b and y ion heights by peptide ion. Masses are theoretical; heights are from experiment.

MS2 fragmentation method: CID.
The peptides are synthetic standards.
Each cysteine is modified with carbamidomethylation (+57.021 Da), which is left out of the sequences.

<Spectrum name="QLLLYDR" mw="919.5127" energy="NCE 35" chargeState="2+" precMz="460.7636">
<x>175.119 242.150 283.650 290.146 340.192 355.234 396.734 453.209 468.318 566.293 631.381 679.377 746.408 792.461</x>
<ab>52 87 4 310 110 79 8 999 20 329 8 230 22 8</ab>
<ann>"y1" "b2" "y4²⁺" "y2" "y5²⁺" "b3" "y6²⁺" "y3" "b4" "y4" "b5" "y5" "b6" "y6"</ann>
</Spectrum>

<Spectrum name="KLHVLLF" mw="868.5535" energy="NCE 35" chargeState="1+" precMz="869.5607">
<x>242.186 279.170 379.245 392.254 478.314 491.323 591.398 628.382 704.482 741.466</x>
<ab>1 3 26 3 131 18 306 104 999 46</ab>
<ann>"b2" "y2" "b3" "y3" "b4" "y4" "b5" "y5" "b6" "y6"</ann>
</Spectrum>

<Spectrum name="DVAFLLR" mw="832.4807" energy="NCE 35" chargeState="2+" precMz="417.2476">
<x>175.119 215.103 274.681 286.140 288.203 310.200 359.734 401.287 433.208 546.292 548.355 619.393 659.376 718.461</x>
<ab>19 388 3 145 65 18 4 149 70 45 274 999 24 1</ab>
<ann>"y1" "b2" "y4²⁺" "b3" "y2" "y5²⁺" "y6²⁺" "y3" "b4" "b5" "y4" "y5" "b6" "y6"</ann>
</Spectrum>

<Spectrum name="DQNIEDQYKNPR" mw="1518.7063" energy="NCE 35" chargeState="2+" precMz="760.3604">
<x>244.093 272.172 358.136 386.215 403.219 460.733 471.220 514.310 525.254 581.796 600.262 624.778 638.818 673.305 677.373 702.847 715.289 805.432 843.348 920.458 1006.411 1049.501 1134.506 1162.585 1248.549 1276.628 1345.602</x>
<ab>201 327 271 455 16 27 208 249 61 150 106 8 486 18 283 952 128 727 59 524 177 999 55 167 236 116 41</ab>
<ann>"b2" "y2" "b3" "y3" "y6²⁺" "y7²⁺" "b4" "y4" "y8²⁺" "y9²⁺" "b5" "b10²⁺" "y10²⁺" "b11²⁺" "y5" "y11²⁺" "b6" "y6" "b7" "y7" "b8" "y8" "b9" "y9" "b10" "y10" "b11"</ann>
</Spectrum>

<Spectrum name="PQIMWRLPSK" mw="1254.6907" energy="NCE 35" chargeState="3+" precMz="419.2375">
<x>147.113 166.102 226.119 234.145 331.198 339.203 393.735 406.715 444.282 459.255 463.257 470.243 511.784 515.797 555.300 579.826 600.383 656.323 786.462 812.424 917.503 925.508 1030.587</x>
<ab>122 21 284 52 76 130 125 118 57 206 180 116 57 999 504 643 42 13 89 24 21 34 8</ab>
<ann>"y1" "y3²⁺" "b2" "y2" "y3" "b3" "y6²⁺" "b6²⁺" "y4" "y7²⁺" "b7²⁺" "b4" "b8²⁺" "y8²⁺" "b9²⁺" "y9²⁺" "y5" "b5" "y6" "b6" "y7" "b7" "y8"</ann>
</Spectrum>

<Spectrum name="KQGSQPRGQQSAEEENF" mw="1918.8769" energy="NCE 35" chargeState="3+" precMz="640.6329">
<x>201.111 257.161 280.129 313.666 314.182 391.717 401.214 409.172 420.228 484.257 529.273 538.214 548.286 591.802 627.321 667.257 691.842 696.313 738.294 756.363 760.342 782.427 820.885 825.326 832.369 839.448 877.906 896.398 953.385 1081.443 1095.565 1138.465 1253.635</x>
<ab>2 1 53 1 1 29 2 17 4 35 8 37 176 71 200 20 211 8 10 354 5 1 631 15 8 1 999 9 5 1 1 3 1</ab>
<ann>"b4²⁺" "b2" "y2" "b6²⁺" "b3" "b7²⁺" "b4" "y3" "b8²⁺" "b9²⁺" "b5" "y4" "b10²⁺" "b11²⁺" "b12²⁺" "y5" "b13²⁺" "y12²⁺" "y6" "b14²⁺" "y13²⁺" "b7" "b15²⁺" "y7" "y15²⁺" "b8" "b16²⁺" "y16²⁺" "y8" "y9" "b10" "y10" "b12"</ann>
</Spectrum>

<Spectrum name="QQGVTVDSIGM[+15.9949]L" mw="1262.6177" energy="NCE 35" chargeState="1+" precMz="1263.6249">
<x>413.214 449.243 514.262 536.275 613.330 651.302 728.357 750.370 815.389 851.418 928.473 950.486 985.495 1007.508 1132.530 1135.566</x>
<ab>54 188 125 238 400 815 963 530 208 999 661 445 222 821 909 39</ab>
<ann>"b4" "y4" "b5" "y5" "b6" "y6" "b7" "y7" "b8" "y8" "b9" "y9" "b10" "y10" "b11" "y11"</ann>
</Spectrum>

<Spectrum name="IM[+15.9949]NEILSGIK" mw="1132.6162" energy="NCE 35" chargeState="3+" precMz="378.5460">
<x>147.113 159.113 202.629 259.171 260.197 261.127 315.713 317.218 375.170 404.250 437.256 504.212 517.334 617.296 630.419 730.380 759.461 874.434</x>
<ab>15 6 18 40 9 29 37 26 5 125 12 999 769 107 10 2 1 1</ab>
<ann>"y1" "y3²⁺" "y4²⁺" "y5²⁺" "y2" "b2" "y6²⁺" "y3" "b3" "y4" "y8²⁺" "b4" "y5" "b5" "y6" "b6" "y7" "b8"</ann>
</Spectrum>

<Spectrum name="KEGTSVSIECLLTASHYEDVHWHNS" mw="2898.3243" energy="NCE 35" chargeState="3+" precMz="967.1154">
<x>272.119 301.661 315.166 345.177 357.152 390.183 416.214 447.696 466.240 503.246 512.218 543.231 546.255 593.749 602.314 659.340 662.279 680.290 689.346 705.795 709.863 741.313 745.382 779.358 788.898 791.837 802.430 848.379 857.427 894.385 904.921 931.473 938.959 1003.480 1023.428 1060.994 1091.504 1110.528 1179.057 1186.491 1199.050 1204.588 1242.566 1272.097 1317.672 1321.601 1323.550 1340.627 1386.122 1397.648 1410.582 1418.720 1481.619 1489.757 1576.789 1582.667 1695.751 1713.848 1808.835 1968.866</x>
<ab>6 6 9 13 91 9 15 21 25 22 23 101 26 27 102 56 32 125 59 78 36 49 54 278 142 90 176 214 274 269 265 519 999 101 78 544 65 193 378 171 87 91 159 373 79 323 86 62 94 29 79 44 15 63 59 25 30 2 6 4</ab>
<ann>"y4²⁺" "b6²⁺" "b3" "b7²⁺" "y3" "y6²⁺" "b4" "y7²⁺" "b9²⁺" "b5" "y8²⁺" "y4" "b10²⁺" "y9²⁺" "b6" "b12²⁺" "y10²⁺" "y5" "b7" "y11²⁺" "b13²⁺" "y12²⁺" "b14²⁺" "y6" "b15²⁺" "y13²⁺" "b8" "y14²⁺" "b16²⁺" "y7" "y15²⁺" "b9" "b17²⁺" "b18²⁺" "y8" "b19²⁺" "b10" "b20²⁺" "b21²⁺" "y9" "y20²⁺" "b11" "y21²⁺" "b22²⁺" "b12" "y23²⁺" "y10" "b23²⁺" "y24²⁺" "b24²⁺" "y11" "b13" "y12" "b14" "b15" "y13" "y14" "b16" "y15" "y16"</ann>
</Spectrum>

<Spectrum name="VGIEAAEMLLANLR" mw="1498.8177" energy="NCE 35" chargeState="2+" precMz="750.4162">
<x>270.181 288.203 399.224 402.246 470.261 473.283 480.271 541.298 551.308 586.367 615.829 670.341 672.371 699.451 700.882 801.381 830.492 914.465 959.534 1027.549 1030.571 1098.586 1101.609 1212.629 1230.651 1325.713 1400.757</x>
<ab>17 200 66 463 243 999 44 126 21 705 264 191 89 486 143 275 351 516 405 603 359 461 229 213 78 167 3</ab>
<ann>"b3" "y2" "b4" "y3" "b5" "y4" "y8²⁺" "b6" "y10²⁺" "y5" "y11²⁺" "b7" "y12²⁺" "y6" "y13²⁺" "b8" "y7" "b9" "y8" "b10" "y9" "b11" "y10" "b12" "y11" "b13" "y13"</ann>
</Spectrum>

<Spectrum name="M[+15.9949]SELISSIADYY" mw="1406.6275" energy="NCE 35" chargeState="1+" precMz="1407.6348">
<x>460.171 477.201 531.209 590.285 644.293 677.317 731.325 764.349 818.357 877.434 931.441 948.471 1044.525 1063.498 1173.567 1226.561</x>
<ab>7 74 6 118 12 94 26 74 144 249 68 143 25 443 19 999</ab>
<ann>"y3" "b4" "y4" "b5" "y5" "b6" "y6" "b7" "y7" "b8" "y8" "b9" "y9" "b10" "y10" "b11"</ann>
</Spectrum>